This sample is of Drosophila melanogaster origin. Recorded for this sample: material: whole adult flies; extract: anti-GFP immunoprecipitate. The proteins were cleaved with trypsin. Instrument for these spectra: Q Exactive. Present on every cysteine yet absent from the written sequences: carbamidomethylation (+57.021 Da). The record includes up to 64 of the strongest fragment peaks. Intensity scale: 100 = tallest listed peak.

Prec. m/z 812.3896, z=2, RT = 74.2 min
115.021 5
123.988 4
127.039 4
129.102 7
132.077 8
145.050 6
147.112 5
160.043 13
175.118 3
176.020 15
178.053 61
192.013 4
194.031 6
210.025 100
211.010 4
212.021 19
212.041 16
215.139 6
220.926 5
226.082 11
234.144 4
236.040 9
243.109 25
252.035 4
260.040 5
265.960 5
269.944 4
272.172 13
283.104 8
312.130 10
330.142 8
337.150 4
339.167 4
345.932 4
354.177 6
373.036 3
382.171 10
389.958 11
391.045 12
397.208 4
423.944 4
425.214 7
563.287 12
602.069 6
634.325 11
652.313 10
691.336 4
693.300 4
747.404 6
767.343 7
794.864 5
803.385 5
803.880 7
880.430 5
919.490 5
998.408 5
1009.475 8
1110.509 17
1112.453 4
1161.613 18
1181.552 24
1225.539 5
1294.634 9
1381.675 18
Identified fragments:
175.118 → y1
272.172 → y2
652.313 → y5
767.343 → y6
880.430 → y7
1009.475 → y8
1110.509 → y9
1181.552 → y10
1294.634 → y11
1381.675 → y12
691.336 → y12++
243.109 → b2
330.142 → b3
226.082 → b2-NH3
312.130 → b3-H2O
425.214 → b4-H2O
803.385 → precursor-H2O++
803.880 → precursor-NH3++
Possible sequences:
1) NQSLATEIDNHEPR	0.99
Chemical formula: C66H106N22O26; Monoisotopic mass: 1622.7649 Da; Explained intensity: 29%; Bonds covered: 10 of 13; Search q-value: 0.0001; Neutral mass: 1622.765 Da